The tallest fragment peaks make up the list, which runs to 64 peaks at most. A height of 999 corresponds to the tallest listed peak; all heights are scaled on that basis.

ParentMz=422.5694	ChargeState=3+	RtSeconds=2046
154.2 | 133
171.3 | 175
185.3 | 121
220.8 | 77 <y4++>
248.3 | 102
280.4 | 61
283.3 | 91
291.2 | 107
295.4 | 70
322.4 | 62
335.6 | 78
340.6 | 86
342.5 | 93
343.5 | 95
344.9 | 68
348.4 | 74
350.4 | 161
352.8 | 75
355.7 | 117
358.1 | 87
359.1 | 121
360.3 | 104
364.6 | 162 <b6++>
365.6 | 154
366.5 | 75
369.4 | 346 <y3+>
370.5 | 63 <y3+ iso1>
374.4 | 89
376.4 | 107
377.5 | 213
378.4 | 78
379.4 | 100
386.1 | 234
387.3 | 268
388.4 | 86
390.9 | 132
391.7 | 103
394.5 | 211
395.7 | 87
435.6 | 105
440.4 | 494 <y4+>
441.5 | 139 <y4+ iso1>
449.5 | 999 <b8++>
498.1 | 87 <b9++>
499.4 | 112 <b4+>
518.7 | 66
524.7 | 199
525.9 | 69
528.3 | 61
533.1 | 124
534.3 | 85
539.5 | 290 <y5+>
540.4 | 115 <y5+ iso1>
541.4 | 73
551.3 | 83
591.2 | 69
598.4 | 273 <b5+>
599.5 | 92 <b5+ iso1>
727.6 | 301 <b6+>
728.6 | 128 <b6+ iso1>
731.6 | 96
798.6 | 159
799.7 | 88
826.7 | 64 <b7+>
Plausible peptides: {"LRNDVEVAPPR": "99%"}
Mods: none | Monoisotopic mass: 1264.6888 Da | Precursor error: -1.9 ppm | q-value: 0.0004 | Source protein: Secretory 16, isoform I (Sec16, X2JEM2) | Observed mass: 1264.686 Da | Residues the ladder does not order: L1-D4, P10-R11

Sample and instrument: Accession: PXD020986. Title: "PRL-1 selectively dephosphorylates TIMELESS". Species of origin: Drosophila melanogaster. Conditions of this sample: strain: S2; material: cells, immunoprecipitated gel band. Enzyme: trypsin. Fragmentation by CID; spectra measured on LTQ Orbitrap Elite. Fragments were measured at unit resolution, so match them within 0.5 m/z.